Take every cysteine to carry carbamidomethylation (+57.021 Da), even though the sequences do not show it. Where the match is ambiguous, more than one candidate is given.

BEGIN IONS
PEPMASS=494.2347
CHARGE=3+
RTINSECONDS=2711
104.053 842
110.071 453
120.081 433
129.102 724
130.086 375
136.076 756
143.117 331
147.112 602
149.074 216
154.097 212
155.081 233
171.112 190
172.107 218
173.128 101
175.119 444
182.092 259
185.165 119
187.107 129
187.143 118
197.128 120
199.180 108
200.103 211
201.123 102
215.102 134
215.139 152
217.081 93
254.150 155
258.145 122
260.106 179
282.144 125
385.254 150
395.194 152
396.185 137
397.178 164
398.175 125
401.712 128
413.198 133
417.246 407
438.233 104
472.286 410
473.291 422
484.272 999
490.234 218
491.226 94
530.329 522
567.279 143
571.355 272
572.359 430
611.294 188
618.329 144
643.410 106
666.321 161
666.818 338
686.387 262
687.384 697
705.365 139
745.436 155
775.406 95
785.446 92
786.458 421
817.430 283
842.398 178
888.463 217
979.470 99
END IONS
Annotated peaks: y1 +K (147.112); y3 +YQ (438.233); y4 +E (567.279); y6 +FQ (842.398); y7 +H (979.470); y7^2+ (490.234); y9^2+ +LE (611.294); b2 +MQ (260.106); y1-H2O (129.102); y1-NH3 (130.086); y2-NH3 (258.145); y6-NH3^2+ (413.198); y10-H2O^2+ (666.321); y10-NH3^2+ (666.818); Imm-M (104.053); Imm-H (110.071); Imm-F (120.081); Imm-Y (136.076)
Peptide candidates:
1) MQLEHFQEYQK (99%)
Monoisotopic mass: 1479.6816 Da | Error: +0.4 ppm | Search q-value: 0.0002

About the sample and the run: Protease used: trypsin. Measured on Q Exactive HF-X (HCD).